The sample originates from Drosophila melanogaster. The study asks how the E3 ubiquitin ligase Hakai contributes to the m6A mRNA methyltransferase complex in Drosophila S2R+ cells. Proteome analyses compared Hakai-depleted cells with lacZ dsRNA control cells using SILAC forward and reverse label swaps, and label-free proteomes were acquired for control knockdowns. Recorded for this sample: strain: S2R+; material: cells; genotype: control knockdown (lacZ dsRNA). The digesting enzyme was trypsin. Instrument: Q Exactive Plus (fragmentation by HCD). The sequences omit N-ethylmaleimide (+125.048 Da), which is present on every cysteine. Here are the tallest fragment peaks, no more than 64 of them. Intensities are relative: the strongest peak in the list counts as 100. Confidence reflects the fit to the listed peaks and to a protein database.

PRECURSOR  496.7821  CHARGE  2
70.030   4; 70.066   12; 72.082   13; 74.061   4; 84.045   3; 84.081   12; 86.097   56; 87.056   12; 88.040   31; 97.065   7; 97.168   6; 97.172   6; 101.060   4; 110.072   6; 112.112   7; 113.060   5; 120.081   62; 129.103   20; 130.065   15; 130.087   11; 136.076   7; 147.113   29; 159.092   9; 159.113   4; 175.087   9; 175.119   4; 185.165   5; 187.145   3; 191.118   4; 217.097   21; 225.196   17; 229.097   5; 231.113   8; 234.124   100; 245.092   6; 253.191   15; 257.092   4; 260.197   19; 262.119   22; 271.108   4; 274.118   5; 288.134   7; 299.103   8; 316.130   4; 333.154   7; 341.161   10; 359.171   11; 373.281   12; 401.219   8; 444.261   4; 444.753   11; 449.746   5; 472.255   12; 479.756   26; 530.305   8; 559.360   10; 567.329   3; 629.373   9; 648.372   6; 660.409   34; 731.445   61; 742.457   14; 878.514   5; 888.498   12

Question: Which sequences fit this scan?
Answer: NFATWLLK (99%)

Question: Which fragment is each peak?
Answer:
74.061,Imm-T
84.081,Imm-K-NH3
86.097,Imm-L/I
87.056,a1
120.081,Imm-F
129.103,y1-H2O
130.087,y1-NH3
147.113,y1
159.092,Imm-W
234.124,a2
245.092,b2-NH3
260.197,y2
262.119,b2
288.134,int. TW
316.130,b3-NH3
333.154,b3
341.161,int. ATW-H2O
359.171,int. ATW
373.281,y3
401.219,int. TWL
472.255,int. ATWL
559.360,y4
660.409,y5
731.445,y6
878.514,y7

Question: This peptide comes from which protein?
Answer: 2-oxoglutarate dehydrogenase, mitochondrial (Ogdh1, A8JNU6), residues 19 to 26.